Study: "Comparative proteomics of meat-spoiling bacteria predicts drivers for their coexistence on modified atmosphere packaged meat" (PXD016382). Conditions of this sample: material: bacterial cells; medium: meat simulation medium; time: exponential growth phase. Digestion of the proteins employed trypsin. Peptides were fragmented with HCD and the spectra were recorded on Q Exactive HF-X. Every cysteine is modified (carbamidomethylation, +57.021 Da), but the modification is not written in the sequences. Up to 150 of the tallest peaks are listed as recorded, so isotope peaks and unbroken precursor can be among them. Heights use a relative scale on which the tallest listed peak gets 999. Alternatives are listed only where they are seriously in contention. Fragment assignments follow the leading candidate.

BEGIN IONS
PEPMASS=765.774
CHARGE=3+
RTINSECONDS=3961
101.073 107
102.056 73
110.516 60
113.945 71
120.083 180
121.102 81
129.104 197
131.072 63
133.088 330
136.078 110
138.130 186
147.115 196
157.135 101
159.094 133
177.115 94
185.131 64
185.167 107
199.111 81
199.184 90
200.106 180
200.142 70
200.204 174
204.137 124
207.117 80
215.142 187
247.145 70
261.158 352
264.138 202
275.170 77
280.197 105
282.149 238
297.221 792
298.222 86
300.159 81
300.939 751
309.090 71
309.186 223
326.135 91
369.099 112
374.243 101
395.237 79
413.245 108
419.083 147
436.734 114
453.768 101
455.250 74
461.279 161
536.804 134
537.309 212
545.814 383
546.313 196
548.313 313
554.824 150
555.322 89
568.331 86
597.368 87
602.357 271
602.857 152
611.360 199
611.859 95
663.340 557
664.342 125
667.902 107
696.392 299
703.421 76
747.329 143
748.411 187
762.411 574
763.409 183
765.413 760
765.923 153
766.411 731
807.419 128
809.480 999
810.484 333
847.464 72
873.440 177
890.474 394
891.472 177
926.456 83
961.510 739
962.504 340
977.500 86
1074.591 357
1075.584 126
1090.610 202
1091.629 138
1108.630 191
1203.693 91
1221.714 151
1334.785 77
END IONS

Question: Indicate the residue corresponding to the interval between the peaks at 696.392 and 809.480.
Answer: With a residue mass of 113.084, leucine or isoleucine (L/I) matches the gap of 113.088.

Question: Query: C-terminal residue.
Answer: Lysine, K.

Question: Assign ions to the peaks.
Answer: y1 +K 147.115, y2 +G 204.137, y3 +G 261.158, y4 +I 374.243, y5 +S 461.279, y6 +S 548.313, y7 +D 663.340, y8 +V 762.411, y9 +Q 890.474, y10 +A 961.510, y11 +L 1074.591, b4 455.250, b5 +L 568.331, b6 +Q 696.392, b7 +I 809.480, b8++ +P 453.768, b10 +TT 1108.630, b10++ 554.824, b11 +L 1221.714, b11++ 611.360, b12 +L 1334.785, b12++ 667.902, b13++ +A 703.421, y1-H2O 129.104, y9-NH3 873.440, y9-H2O++ 436.734, b10-H2O 1090.610, b10-H2O++ 545.814, b11-H2O 1203.693, b11-H2O++ 602.357, LA-CO internal 157.135, LA internal 185.131, PT internal 199.111, AQ internal 200.106, TL internal 215.142, PTT-H2O internal 282.149, PTT internal 300.159, IPTT internal 413.245, PTTLLA internal 597.368, immonium Q 101.073, immonium F 120.083, b10-H2O++ M+1 546.313, b10++ M+1 555.322, b11-H2O++ M+1 602.857, b11++ M+1 611.859, y7 M+1 664.342, y8 M+1 763.409, b7 M+1 810.484, y9 M+1 891.472

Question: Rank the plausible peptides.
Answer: GLHFLQIPTTLLAQVDSSIGGK
Conf.: confident, 99%
Close rivals: none

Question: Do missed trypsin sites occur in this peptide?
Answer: Missed cleavages: none.

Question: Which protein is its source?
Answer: 3-dehydroquinate synthase (aroB, A0AAW9K1I0, Carnobacterium maltaromaticum), residues 121 to 142.

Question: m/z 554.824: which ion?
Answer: m/z 554.824 is assigned as b10++, that is, the first 10 residues (GLHFLQIPTT), charge 2+.

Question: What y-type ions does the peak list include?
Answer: y1, y2, y3, y4, y5, y6, y7, y8, y9, y10 and y11.